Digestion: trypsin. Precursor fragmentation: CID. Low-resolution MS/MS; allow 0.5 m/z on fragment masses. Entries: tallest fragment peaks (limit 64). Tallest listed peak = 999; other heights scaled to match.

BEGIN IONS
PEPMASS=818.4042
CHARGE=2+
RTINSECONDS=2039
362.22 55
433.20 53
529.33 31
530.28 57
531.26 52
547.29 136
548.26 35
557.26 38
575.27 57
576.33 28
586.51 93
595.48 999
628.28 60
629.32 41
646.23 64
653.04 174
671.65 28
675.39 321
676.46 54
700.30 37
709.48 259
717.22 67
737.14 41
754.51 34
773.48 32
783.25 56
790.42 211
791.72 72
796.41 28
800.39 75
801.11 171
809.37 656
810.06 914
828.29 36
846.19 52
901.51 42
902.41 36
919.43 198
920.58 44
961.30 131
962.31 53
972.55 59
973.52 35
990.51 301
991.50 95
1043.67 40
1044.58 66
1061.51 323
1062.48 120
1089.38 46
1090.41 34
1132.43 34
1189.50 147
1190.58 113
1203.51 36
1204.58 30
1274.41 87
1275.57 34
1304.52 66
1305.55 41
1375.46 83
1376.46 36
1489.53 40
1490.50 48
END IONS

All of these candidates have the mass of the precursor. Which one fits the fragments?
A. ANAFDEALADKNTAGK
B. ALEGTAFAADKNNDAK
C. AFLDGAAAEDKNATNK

AFLDGAAAEDKNATNK, candidate C.

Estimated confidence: very strong
Interpreted peaks: y3 (362.22), y4 (433.20), y5 (547.29), y6 (675.39), y7 (790.42), y8 (919.43), y9 (990.51), y10 (1061.51), y11 (1132.43), y12 (1189.50), y12^2 (595.48), y13 (1304.52), y13^2 (653.04), y14^2 (709.48), b6 (575.27), b7 (646.23), b8 (717.22), b9 (846.19), b10 (961.30), b11 (1089.38), b12 (1203.51), b13 (1274.41), b14 (1375.46), b15 (1489.53), y5-H2O (529.33), y5-NH3 (530.28), y7-NH3 (773.48), y8-H2O (901.51), y9-H2O (972.55), y10-NH3 (1044.58), y12-H2O^2 (586.51), b6-H2O (557.26), b7-H2O (628.28), b9-H2O (828.29), prec-H2O^2 (809.37), y5 isotope (548.26), b6 isotope (576.33), y6 isotope (676.46), y8 isotope (920.58), b10 isotope (962.31), y9 isotope (991.50), y10 isotope (1062.48), b11 isotope (1090.41), y12 isotope (1190.58), b12 isotope (1204.58), b13 isotope (1275.57), y13 isotope (1305.55), b14 isotope (1376.46)